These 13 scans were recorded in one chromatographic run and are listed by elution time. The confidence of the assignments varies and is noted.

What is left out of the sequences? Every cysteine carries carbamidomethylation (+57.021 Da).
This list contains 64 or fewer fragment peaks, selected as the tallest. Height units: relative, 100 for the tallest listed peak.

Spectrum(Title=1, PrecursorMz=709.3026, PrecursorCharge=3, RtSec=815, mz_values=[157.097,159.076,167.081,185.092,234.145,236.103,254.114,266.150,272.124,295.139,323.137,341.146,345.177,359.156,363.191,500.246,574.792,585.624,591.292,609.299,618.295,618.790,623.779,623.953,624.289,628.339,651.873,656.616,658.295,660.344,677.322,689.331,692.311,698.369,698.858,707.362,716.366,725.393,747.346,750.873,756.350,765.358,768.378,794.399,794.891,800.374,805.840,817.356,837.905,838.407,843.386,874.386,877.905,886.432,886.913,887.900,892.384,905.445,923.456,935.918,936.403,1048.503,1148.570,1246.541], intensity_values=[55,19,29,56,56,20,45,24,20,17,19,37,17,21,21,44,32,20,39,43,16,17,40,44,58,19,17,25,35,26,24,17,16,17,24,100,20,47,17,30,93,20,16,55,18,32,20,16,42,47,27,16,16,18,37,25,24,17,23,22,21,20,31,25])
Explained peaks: 234.145 y2, 363.191 y3, 500.246 y4, 628.339 y5, 725.393 y6, 892.384 y7, 1246.541 y10, 623.779 y10²⁺, 765.358 y13²⁺, 159.076 b2, 345.177 y3-H2O, 874.386 y7-H2O, 923.456 y8-H3PO4, 1148.570 y10-H3PO4, 574.792 y10-H3PO4²⁺, 618.295 y11-H3PO4²⁺, 658.295 y11-H2O²⁺, 716.366 y13-H3PO4²⁺, 756.350 y13-H2O²⁺, 843.386 y15-H3PO4²⁺, 886.913 y16-H3PO4²⁺, 254.114 int. PSS-H2O, 272.124 int. PSS
Hits:
1. GTPSSS(+79.97)PVSPQES(+79.97)PKHESK: tentative, 40%
2. GTPSSSPVS(+79.97)PQES(+79.97)PKHESK: tentative, 40%
3. GTPSS(+79.97)SPVSPQES(+79.97)PKHESK: speculative, 15%
The peaks do not settle the modification site.
Organism: Mus musculus

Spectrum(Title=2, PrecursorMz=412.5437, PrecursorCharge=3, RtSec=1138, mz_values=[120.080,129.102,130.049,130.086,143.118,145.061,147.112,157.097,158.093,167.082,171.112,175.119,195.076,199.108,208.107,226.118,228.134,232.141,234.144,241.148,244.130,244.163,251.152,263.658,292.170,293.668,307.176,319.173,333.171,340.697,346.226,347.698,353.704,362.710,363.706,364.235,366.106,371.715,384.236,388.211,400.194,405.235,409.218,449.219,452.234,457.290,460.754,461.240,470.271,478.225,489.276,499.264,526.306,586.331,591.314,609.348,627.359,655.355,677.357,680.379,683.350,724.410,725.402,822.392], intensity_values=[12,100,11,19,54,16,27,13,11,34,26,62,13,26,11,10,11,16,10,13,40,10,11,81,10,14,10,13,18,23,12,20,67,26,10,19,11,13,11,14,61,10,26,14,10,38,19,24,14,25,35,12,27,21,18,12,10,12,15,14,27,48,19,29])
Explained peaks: 175.119 y1, 232.141 y2, 457.290 y4, 822.392 y7, 145.061 b2, 244.130 b3, 158.093 y1-NH3, 526.306 y5-H3PO4, 263.658 y5-H3PO4²⁺, 627.359 y6-H3PO4, 724.410 y7-H3PO4, 362.710 y7-H3PO4²⁺, 226.118 b3-H2O, 228.134 int. GVA, 366.106 int. PTS(+79.97)
Hits:
1. SGVAVPTS(+79.97)PKGR: firm, 99%
Mods: phosphorylation on S8 | Bond coverage: 6 of 11 | Organism: Mus musculus

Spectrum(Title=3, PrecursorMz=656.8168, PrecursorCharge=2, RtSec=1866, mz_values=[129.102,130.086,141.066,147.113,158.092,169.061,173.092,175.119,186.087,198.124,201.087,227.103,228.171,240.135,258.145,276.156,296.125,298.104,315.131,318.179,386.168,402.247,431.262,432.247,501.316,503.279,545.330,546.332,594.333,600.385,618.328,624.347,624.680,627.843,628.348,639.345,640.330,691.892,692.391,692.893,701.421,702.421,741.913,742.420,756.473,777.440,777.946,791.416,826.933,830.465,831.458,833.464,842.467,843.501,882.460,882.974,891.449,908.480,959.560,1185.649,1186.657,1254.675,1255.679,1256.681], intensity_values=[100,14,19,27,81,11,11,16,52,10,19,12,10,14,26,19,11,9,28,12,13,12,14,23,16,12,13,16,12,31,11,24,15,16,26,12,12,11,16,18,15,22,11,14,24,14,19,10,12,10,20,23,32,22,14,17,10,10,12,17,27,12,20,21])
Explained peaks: 175.119 y1, 402.247 y3, 501.316 y4, 600.385 y5, 756.473 y7, 843.501 y8, 158.092 y1-NH3
Hits:
1. GASS(+79.97)SSGVVVQVR: tentative, 40%
2. GASSS(+79.97)SGVVVQVR: speculative, 35%
3. GAS(+79.97)SSSGVVVQVR: speculative, 25%
The peaks do not settle the modification site.
Organism: Mus musculus

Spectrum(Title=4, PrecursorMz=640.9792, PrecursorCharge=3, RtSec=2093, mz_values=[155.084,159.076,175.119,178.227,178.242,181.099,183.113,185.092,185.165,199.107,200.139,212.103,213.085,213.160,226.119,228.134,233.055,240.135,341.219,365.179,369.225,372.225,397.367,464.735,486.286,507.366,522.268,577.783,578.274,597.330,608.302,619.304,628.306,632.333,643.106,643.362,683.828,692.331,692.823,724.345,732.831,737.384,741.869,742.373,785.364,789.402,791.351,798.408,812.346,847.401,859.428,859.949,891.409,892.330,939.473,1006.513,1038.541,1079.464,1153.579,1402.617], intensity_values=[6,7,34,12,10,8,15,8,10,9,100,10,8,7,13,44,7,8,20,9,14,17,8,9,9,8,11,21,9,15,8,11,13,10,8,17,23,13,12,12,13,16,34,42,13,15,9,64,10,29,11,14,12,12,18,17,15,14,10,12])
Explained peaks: 175.119 y1, 643.362 y5, 847.401 y14²⁺, 228.134 b2, 341.219 b3, 464.735 y8-H3PO4²⁺, 577.783 y10-H3PO4²⁺, 628.306 y11-H3PO4²⁺, 692.331 y12-H3PO4²⁺, 741.869 y13-H3PO4²⁺, 798.408 y14-H3PO4²⁺, 200.139 a2, 181.099 int. TP-H2O, 185.165 int. LV-CO, 199.107 int. TP, 213.160 int. LV, 226.119 int. PQ, 742.373 y13-H3PO4²⁺ 13C
Hits:
1. NILVQTPESES(+79.97)PQSRR: tentative, 60%
2. NILVQTPES(+79.97)ESPQSRR: speculative, 35%
The peaks do not settle the modification site.
Organism: Mus musculus

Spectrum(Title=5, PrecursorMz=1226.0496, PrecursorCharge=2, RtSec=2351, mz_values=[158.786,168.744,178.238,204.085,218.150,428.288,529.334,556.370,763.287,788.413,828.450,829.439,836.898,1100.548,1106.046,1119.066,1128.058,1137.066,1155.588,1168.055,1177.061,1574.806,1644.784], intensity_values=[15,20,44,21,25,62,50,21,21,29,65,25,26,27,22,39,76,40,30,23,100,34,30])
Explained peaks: 218.150 y2, 428.288 y4, 529.334 y5, 828.450 y8, 1155.588 y11, 836.898 y15²⁺, 1574.806 y15-H3PO4, 1177.061 prec-H3PO4²⁺
Hits:
1. LDNTPAS(+79.97)PPRS(+79.97)PTEPSDTPIAK: tentative, 60%
2. LDNT(+79.97)PASPPRS(+79.97)PTEPSDTPIAK: speculative, 25%
The peaks do not settle the modification site.
Organism: Mus musculus

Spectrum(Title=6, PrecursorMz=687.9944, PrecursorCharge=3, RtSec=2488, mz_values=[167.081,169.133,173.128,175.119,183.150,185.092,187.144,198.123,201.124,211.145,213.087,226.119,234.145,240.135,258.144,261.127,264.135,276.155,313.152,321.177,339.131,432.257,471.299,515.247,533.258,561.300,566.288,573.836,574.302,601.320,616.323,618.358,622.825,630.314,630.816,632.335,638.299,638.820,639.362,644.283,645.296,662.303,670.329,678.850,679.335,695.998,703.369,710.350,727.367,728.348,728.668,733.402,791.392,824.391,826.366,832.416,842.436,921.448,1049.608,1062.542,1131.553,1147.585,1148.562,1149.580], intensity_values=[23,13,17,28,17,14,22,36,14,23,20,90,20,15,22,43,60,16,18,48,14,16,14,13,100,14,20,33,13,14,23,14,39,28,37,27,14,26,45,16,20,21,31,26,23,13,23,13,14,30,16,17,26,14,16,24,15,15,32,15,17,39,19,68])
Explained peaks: 175.119 y1, 432.257 y4, 561.300 y5, 632.335 y6, 703.369 y7, 832.416 y8, 201.124 b2, 515.247 y10-H2O²⁺, 733.402 b7-H3PO4, 173.128 a2
Hits:
1. SLS(+79.97)VQHVPSSQEAAEGSIR: tentative, 60%
2. SLSVQHVPSS(+79.97)QEAAEGSIR: speculative, 10%
3. S(+79.97)LSVQHVPSSQEAAEGSIR: speculative, 10%
4. SLSVQHVPS(+79.97)SQEAAEGSIR: speculative, 10%
The peaks do not settle the modification site.
Organism: Mus musculus

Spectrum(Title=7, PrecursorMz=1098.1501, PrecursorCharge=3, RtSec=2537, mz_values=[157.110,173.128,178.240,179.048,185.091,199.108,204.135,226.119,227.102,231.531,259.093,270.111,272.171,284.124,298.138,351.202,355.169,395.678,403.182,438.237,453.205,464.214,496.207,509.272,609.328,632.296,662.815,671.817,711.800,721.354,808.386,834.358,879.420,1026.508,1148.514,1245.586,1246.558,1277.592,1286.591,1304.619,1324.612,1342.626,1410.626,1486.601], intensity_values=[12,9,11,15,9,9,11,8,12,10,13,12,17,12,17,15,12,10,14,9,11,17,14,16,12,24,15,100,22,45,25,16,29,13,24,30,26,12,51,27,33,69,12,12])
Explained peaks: 204.135 y2, 351.202 y3, 438.237 y4, 509.272 y5, 721.354 y7, 808.386 y8, 879.420 y9, 1148.514 y12, 1245.586 y13, 1342.626 y14, 671.817 y14²⁺, 632.296 b6, 1324.612 y14-H2O, 662.815 y14-H2O²⁺, 1286.591 b14-H3PO4, 185.091 int. SP, 199.108 int. PE-CO, 227.102 int. PE, 270.111 int. PDG, 284.124 int. GPE, 298.138 int. PEA, 464.214 int. PPGPD, 496.207 int. PDGPE
Hits:
1. SSTEARPGTSTAGT(+79.97)PDGPEAPPGPDASPDASFGK: tentative, 40%
2. SSTEARPGTS(+79.97)TAGTPDGPEAPPGPDASPDASFGK: speculative, 20%
3. SSTEARPGTST(+79.97)AGTPDGPEAPPGPDASPDASFGK: speculative, 10%
4. SSTEARPGT(+79.97)STAGTPDGPEAPPGPDASPDASFGK: speculative, 10%
The peaks do not settle the modification site.
Organism: Mus musculus

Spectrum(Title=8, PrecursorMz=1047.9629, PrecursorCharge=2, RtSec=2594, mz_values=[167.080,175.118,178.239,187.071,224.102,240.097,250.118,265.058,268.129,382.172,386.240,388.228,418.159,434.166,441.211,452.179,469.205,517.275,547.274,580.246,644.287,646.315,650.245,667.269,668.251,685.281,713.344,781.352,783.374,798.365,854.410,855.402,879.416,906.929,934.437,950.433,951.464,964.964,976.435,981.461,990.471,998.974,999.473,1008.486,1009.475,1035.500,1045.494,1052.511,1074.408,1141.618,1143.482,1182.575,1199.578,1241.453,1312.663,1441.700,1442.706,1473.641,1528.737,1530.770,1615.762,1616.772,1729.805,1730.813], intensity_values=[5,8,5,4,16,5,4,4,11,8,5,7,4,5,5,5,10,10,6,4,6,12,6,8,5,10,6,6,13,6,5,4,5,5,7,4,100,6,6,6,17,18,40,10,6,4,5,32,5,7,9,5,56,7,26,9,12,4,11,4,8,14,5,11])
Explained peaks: 175.118 y1, 388.228 y3, 517.275 y4, 646.315 y5, 783.374 y6, 854.410 y7, 951.464 y8, 1052.511 y9, 1199.578 y10, 1312.663 y11, 1441.700 y12, 1528.737 y13, 1615.762 y14, 1729.805 y15, 265.058 b2, 934.437 y8-NH3, 906.929 y16-H2O²⁺, 167.080 b2-H3PO4, 268.129 b3-H3PO4, 382.172 b4-H3PO4, 469.205 b5-H3PO4, 685.281 b7-H3PO4, 798.365 b8-H3PO4, 998.974 prec-H3PO4²⁺, 418.159 int. NSSE, 999.473 prec-H3PO4²⁺ 13C, 1442.706 y12 13C, 1616.772 y14 13C
Hits:
1. S(+79.97)PTNSSEIFTPAHEENVR: good, 90%
2. SPT(+79.97)NSSEIFTPAHEENVR: speculative, 10%
The peaks do not settle the modification site.
Mods: phosphorylation on S1 | Bond coverage: 15 of 17 | Organism: Mus musculus

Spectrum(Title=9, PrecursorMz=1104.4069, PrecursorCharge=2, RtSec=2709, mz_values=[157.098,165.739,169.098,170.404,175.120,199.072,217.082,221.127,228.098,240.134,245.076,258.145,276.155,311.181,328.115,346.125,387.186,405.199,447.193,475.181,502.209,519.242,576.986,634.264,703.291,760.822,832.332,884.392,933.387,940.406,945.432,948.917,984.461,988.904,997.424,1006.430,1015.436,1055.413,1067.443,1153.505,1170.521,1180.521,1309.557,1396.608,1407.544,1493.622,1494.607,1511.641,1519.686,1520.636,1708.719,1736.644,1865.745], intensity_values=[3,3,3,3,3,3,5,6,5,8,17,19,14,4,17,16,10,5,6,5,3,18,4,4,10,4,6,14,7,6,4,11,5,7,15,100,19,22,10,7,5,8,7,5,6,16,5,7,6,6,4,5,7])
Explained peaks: 276.155 y2, 405.199 y3, 519.242 y4, 634.264 y5, 245.076 b2, 346.125 b3, 1407.544 b11, 258.145 y2-H2O, 387.186 y3-H2O, 502.209 y4-NH3, 703.291 y6-H3PO4, 832.332 y7-H3PO4, 1865.745 y15-H3PO4, 933.387 y15-H3PO4²⁺, 328.115 b3-H2O, 475.181 b4-H2O, 1067.443 b9-H3PO4, 1180.521 b10-H3PO4, 217.082 a2, 1055.413 prec-H3PO4²⁺
Hits:
1. DETFGEYRS(+79.97)LES(+79.97)DNEEK: good, 95%
Mods: phosphorylation on S9 and phosphorylation on S12 | Bond coverage: 7 of 16 | Organism: Mus musculus

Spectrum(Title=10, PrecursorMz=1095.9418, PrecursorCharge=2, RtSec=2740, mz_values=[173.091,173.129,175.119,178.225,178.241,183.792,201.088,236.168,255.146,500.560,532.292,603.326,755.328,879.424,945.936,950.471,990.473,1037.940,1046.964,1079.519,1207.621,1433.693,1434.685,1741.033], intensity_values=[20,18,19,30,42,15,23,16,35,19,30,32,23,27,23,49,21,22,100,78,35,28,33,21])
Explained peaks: 175.119 y1, 532.292 y4, 603.326 y5, 879.424 y7, 950.471 y8, 1079.519 y9, 1207.621 y10, 1433.693 y12, 255.146 y2-NH3, 945.936 y17-H3PO4²⁺, 1046.964 prec-H3PO4²⁺, 173.091 int. EA-CO, 201.088 int. EA, 1434.685 y12 13C
Hits:
1. SDGESDS(+79.97)PEKEAEFAPYPR: tentative, 50%
2. SDGES(+79.97)DSPEKEAEFAPYPR: speculative, 35%
3. S(+79.97)DGESDSPEKEAEFAPYPR: speculative, 5%
The peaks do not settle the modification site.
Organism: Mus musculus

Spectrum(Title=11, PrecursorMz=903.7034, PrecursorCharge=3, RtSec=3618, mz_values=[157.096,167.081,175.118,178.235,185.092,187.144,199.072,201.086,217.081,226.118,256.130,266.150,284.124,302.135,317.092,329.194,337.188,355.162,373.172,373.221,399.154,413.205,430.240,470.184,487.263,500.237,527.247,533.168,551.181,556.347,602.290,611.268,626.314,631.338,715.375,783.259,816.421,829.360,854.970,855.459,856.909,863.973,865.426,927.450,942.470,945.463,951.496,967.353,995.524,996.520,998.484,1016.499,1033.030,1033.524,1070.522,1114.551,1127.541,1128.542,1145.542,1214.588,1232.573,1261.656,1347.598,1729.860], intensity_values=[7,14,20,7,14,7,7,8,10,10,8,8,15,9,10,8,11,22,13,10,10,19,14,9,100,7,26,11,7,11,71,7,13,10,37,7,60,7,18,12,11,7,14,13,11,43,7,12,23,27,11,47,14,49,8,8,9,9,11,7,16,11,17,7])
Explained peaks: 175.118 y1, 373.221 y3, 430.240 y4, 487.263 y5, 602.290 y6, 715.375 y7, 816.421 y8, 945.463 y9, 1016.499 y10, 1145.542 y11, 1232.573 y12, 1347.598 y13, 551.181 b5, 927.450 y9-H2O, 998.484 y10-H2O, 500.237 y10-NH3²⁺, 1127.541 y11-H2O, 317.092 b3-H2O, 533.168 b5-H2O, 783.259 b7-H3PO4, 967.353 b9-H3PO4, 157.096 int. PS-CO, 167.081 int. PS-H2O, 185.092 int. PS, 199.072 int. SE-H2O, 201.086 int. EA, 217.081 int. SE, 256.130 int. GPT, 284.124 int. AET-H2O, 302.135 int. AET, 413.205 int. PSLD, 1128.542 y11-H2O 13C
Hits:
1. SSCSEYS(+79.97)PSPSLDSEAETLDGGPTR: tentative, 50%
2. SSCSEYSPSPS(+79.97)LDSEAETLDGGPTR: speculative, 30%
3. SSCSEYSPS(+79.97)PSLDSEAETLDGGPTR: speculative, 15%
The peaks do not settle the modification site.
Organism: Mus musculus

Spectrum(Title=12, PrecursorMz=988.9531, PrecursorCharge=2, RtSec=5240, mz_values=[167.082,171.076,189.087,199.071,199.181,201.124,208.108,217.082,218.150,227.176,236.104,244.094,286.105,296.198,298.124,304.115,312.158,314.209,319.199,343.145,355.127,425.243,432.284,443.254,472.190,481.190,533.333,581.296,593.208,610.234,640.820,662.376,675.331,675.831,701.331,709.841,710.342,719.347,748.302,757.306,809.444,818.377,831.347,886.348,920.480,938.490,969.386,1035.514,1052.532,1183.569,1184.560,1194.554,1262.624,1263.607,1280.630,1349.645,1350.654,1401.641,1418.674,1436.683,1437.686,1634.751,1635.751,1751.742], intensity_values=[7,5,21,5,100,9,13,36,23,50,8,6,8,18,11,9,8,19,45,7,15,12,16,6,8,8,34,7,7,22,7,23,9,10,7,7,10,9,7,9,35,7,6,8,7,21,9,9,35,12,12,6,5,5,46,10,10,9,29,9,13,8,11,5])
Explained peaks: 218.150 y2, 319.199 y3, 432.284 y4, 533.333 y5, 662.376 y6, 809.444 y7, 938.490 y8, 1052.532 y9, 1183.569 y10, 1280.630 y11, 640.820 y11²⁺, 227.176 b2, 314.209 b3, 443.254 b4, 201.124 y2-NH3, 920.480 y8-H2O, 1035.514 y9-NH3, 1262.624 y11-H2O, 1263.607 y11-NH3, 1349.645 y12-H3PO4, 675.331 y12-H3PO4²⁺, 1436.683 y13-H3PO4, 296.198 b3-H2O, 425.243 b4-H2O, 199.181 a2, 189.087 int. SE-CO, 199.071 int. SE-H2O, 217.082 int. SE, 244.094 int. NE, 286.105 int. SES-H2O, 304.115 int. SES, 343.145 int. PMN, 472.190 int. PMNE, 748.302 int. PMNEFE, 675.831 y12-H3PO4²⁺ 13C, 1350.654 y12-H3PO4 13C, 1437.686 y13-H3PO4 13C
Hits:
1. LISESS(+79.97)PMNEFETLTAK: good, 95%
Mods: phosphorylation on S6 | Bond coverage: 13 of 16 | Organism: Mus musculus

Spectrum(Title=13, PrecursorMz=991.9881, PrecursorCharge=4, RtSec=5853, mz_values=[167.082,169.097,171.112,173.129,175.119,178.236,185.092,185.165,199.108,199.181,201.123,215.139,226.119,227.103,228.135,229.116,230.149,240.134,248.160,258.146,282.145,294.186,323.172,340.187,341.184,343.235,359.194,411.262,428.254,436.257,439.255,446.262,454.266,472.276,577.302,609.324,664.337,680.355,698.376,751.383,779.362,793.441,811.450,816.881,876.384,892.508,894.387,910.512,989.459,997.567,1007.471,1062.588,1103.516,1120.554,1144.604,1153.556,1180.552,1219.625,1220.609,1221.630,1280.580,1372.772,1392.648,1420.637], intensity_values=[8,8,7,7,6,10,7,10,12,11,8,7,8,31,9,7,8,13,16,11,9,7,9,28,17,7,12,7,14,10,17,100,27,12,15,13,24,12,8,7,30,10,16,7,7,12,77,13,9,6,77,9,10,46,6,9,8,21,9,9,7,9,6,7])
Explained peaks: 248.160 y2, 446.262 y4, 577.302 y5, 664.337 y6, 779.362 y7, 894.387 y8, 1007.471 y9, 1120.554 y10, 1219.625 y11, 171.112 b2, 258.146 b3, 472.276 b5, 698.376 b7, 811.450 b8, 910.512 b9, 997.567 b10, 428.254 y4-H2O, 876.384 y8-H2O, 989.459 y9-H2O, 1103.516 y10-NH3, 240.134 b3-H2O, 454.266 b5-H2O, 680.355 b7-H2O, 793.441 b8-H2O, 892.508 b9-H2O, 1180.552 b22-NH3²⁺, 230.149 a3, 167.082 int. PS-H2O, 173.129 int. SL-CO, 185.092 int. PS, 199.108 int. TP, 201.123 int. SL, 215.139 int. LT, 227.103 int. PE, 228.135 int. LN, 229.116 int. ID, 340.187 int. PEI, 359.194 int. GSLT, 439.255 int. PEIV
Hits:
1. LGSLTPEIVSTPSS(+79.97)PEEEDKSILNAAVLIDDSMPTTK: tentative, 45%
2. LGSLTPEIVST(+79.97)PSSPEEEDKSILNAAVLIDDSMPTTK: speculative, 15%
3. LGSLTPEIVSTPS(+79.97)SPEEEDKSILNAAVLIDDSMPTTK: speculative, 15%
4. LGSLTPEIVSTPSSPEEEDKS(+79.97)ILNAAVLIDDSMPTTK: speculative, 10%
The peaks do not settle the modification site.
Organism: Mus musculus

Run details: The sample material stems from Mus musculus. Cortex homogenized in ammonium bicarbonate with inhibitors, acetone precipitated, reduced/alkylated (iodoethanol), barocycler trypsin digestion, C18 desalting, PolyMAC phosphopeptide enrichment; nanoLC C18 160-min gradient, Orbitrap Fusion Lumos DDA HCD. Sample details: strain: C57; material: sensorimotor cortex homogenate; treatment: alpha-synuclein preformed fibrils; time: 3 months post-injection; extract: phosphopeptide enrichment (PolyMAC). The sample was digested using trypsin. MS/MS on Orbitrap Fusion Lumos, fragmentation by HCD.